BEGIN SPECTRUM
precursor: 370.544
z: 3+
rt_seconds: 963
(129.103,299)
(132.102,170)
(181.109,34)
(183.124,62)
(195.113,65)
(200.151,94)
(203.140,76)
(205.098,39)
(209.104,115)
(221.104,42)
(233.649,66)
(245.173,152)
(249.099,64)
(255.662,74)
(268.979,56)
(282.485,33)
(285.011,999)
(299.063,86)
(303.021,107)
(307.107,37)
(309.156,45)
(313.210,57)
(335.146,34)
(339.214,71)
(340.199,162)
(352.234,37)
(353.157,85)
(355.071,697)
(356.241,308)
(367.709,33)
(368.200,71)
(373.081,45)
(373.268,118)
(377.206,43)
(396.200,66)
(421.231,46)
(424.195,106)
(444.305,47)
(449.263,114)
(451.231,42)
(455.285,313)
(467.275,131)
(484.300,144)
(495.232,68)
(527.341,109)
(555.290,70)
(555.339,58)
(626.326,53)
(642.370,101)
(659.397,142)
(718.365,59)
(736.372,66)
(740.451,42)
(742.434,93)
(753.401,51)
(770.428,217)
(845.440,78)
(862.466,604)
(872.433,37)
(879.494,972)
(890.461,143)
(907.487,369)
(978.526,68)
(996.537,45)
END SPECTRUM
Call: RAKQASQHAL, probability 0.99
Modified residues: none | Formula: C46H80N18O14 | Calculated mass: 1108.6101 Da | From protein: Protein unc-13 homolog D (UNC13D, Q70J99) | Position in protein: 1077-1086 | Species: Homo sapiens | Order not shown by the fragments: R1-K3
Annotated peaks:
y1+ 132.102
y2+ 203.140
y3+ 340.199
y5+ 555.290
y6+ 626.326
b3+ 356.241
b4+ 484.300
b5+ 555.339
b6+ 642.370
b7+ 770.428
b8+ 907.487
b9+ 978.526
y4-NH3+ 451.231
y7-H2O+ 736.372
b3-NH3+ 339.214
b4-NH3+ 467.275
b4-H2O++ 233.649
b7-NH3+ 753.401
b7-NH3++ 377.206
b8-NH3+ 890.461
a2+ 200.151
a5+ 527.341
a7+ 742.434
a8+ 879.494
SQH-H2O internal 335.146
SQH internal 353.157
ASQH internal 424.195

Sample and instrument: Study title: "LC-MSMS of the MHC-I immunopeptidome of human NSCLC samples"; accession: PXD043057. The sample comes from Homo sapiens. The sample: material: lung tumor tissue; clinical group: non-small cell lung carcinoma; extract: MHC class I immunoprecipitation (W6/32), eluted peptides. Peptides analyzed as is, no protease digest. The mass spectrometer used for acquisition was orbitrap.